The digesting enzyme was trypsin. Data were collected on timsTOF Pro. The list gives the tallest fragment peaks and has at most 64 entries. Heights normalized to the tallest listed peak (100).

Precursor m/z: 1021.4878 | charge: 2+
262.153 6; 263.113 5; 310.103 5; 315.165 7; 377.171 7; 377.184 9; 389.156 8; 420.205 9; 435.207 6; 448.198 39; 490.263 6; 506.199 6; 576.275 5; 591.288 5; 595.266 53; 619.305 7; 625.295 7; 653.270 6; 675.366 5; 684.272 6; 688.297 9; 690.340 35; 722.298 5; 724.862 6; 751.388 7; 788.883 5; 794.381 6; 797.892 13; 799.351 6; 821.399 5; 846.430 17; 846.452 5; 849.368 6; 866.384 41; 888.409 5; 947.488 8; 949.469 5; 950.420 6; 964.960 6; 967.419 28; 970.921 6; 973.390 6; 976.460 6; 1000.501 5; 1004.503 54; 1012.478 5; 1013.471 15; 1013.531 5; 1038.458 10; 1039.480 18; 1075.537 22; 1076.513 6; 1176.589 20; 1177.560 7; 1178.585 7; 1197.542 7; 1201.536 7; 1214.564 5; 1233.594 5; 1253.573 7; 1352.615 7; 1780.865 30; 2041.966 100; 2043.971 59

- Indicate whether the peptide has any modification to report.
  Negative.

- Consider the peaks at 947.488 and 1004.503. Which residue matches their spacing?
  The match is glycine (G): gap 57.015, residue mass 57.021.

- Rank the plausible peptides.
  NFWFGDVTAGTGVAELDSR (99%)

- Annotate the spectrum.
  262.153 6 [y2]; 263.113 5 [n/a]; 310.103 5 [n/a]; 315.165 7 [int. GTGV]; 377.171 7 [n/a]; 377.184 9 [y3]; 389.156 8 [n/a]; 420.205 9 [a3]; 435.207 6 [n/a]; 448.198 39 [b3]; 490.263 6 [y4]; 506.199 6 [n/a]; 576.275 5 [n/a]; 591.288 5 [n/a]; 595.266 53 [b4]; 619.305 7 [y5]; 625.295 7 [n/a]; 653.270 6 [n/a]; 675.366 5 [n/a]; 684.272 6 [n/a]; 688.297 9 [n/a]; 690.340 35 [y6]; 722.298 5 [n/a]; 724.862 6 [n/a]; 751.388 7 [n/a]; 788.883 5 [y16-H2O++]; 794.381 6 [n/a]; 797.892 13 [y16++]; 799.351 6 [n/a]; 821.399 5 [n/a]; 846.430 17 [y8]; 846.452 5 [n/a]; 849.368 6 [b7-NH3]; 866.384 41 [b7]; 888.409 5 [n/a]; 947.488 8 [y9]; 949.469 5 [n/a]; 950.420 6 [b8-NH3]; 964.960 6 [n/a]; 967.419 28 [b8]; 970.921 6 [n/a]; 973.390 6 [n/a]; 976.460 6 [n/a]; 1000.501 5 [n/a]; 1004.503 54 [y10]; 1012.478 5 [parent-H2O++]; 1013.471 15 [n/a]; 1013.531 5 [n/a]; 1038.458 10 [b9]; 1039.480 18 [n/a]; 1075.537 22 [y11]; 1076.513 6 [n/a]; 1176.589 20 [y12]; 1177.560 7 [n/a]; 1178.585 7 [n/a]; 1197.542 7 [n/a]; 1201.536 7 [n/a]; 1214.564 5 [n/a]; 1233.594 5 [n/a]; 1253.573 7 [b12]; 1352.615 7 [b13]; 1780.865 30 [y17]; 2041.966 100 [parent]; 2043.971 59 [n/a]

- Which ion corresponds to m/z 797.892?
  Assignment for m/z 797.892: y16++, i.e. the last 16 residues (FGDVTAGTGVAELDSR), charge 2+.

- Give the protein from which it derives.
  Outer membrane receptor proteins, mostly Fe transport (SAMN05444388_101457, A0A1M5GKQ4), residues 230 to 248.

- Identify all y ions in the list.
  y2, y3, y4, y5, y6, y8, y9, y10, y11, y12, y16 and y17.